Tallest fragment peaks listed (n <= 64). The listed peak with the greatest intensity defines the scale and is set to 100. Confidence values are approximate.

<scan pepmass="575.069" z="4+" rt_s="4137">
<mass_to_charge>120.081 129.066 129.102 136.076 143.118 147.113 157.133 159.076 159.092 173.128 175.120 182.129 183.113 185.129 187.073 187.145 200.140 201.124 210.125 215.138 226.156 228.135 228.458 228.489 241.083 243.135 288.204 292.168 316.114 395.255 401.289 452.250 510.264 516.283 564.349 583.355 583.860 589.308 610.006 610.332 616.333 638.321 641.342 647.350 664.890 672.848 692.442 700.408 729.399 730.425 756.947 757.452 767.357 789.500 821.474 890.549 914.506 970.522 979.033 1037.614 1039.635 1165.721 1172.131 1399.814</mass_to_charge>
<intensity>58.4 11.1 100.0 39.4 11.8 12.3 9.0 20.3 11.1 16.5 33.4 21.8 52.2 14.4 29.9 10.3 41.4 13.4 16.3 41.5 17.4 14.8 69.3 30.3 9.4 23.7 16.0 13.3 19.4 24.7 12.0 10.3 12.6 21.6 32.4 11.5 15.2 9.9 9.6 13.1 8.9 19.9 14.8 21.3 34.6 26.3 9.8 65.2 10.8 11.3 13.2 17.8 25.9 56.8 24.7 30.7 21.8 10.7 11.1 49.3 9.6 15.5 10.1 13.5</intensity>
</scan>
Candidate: QVLEGEEIAYKFTPKYILR
P(correct): 0.99
Alternatives: none close
Modifications: none
Matched intensity: 64%
Cleavages seen: 16 of 18
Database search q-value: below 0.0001
From protein: Lamin-B2 (LMNB2, Q03252)
Location: 506-524
Precursor neutral mass: 2296.247 Da
Order not shown by the fragments: Q1-V2, G5-E6
Ion assignments:
mz,ion
120.08,immonium F
136.08,immonium Y
157.13,int(IA-CO)
159.08,int(EG-CO)
175.12,y1
185.13,int(IA)
187.07,int(EG)
200.14,a2
210.13,b2-H2O
215.14,int(LE-CO)
226.16,int(PK)
228.14,b2
243.14,int(LE)
288.20,y2
292.17,int(YK)
316.11,int(EGE)
395.26,y6²⁺
401.29,y3
452.25,b4-H2O
510.26,b5-NH3
564.35,y4
583.36,y9²⁺
583.86,y9²⁺ isotope
610.01,y15³⁺
638.32,b6-H2O
664.89,y10²⁺
692.44,y5
700.41,y11²⁺
756.95,y12²⁺
757.45,y12²⁺ isotope
767.36,b7-H2O
789.50,y6
821.47,y13²⁺
890.55,y7
914.51,y15²⁺
970.52,y16-NH3²⁺
979.03,y16²⁺
1037.61,y8
1165.72,y9
1399.81,y11

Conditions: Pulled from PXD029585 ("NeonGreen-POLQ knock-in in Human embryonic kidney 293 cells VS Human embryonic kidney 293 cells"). This sample is of Homo sapiens origin. Cleaved with trypsin. Mass spectrometer: Orbitrap Exploris 480. Fragmentation method: HCD.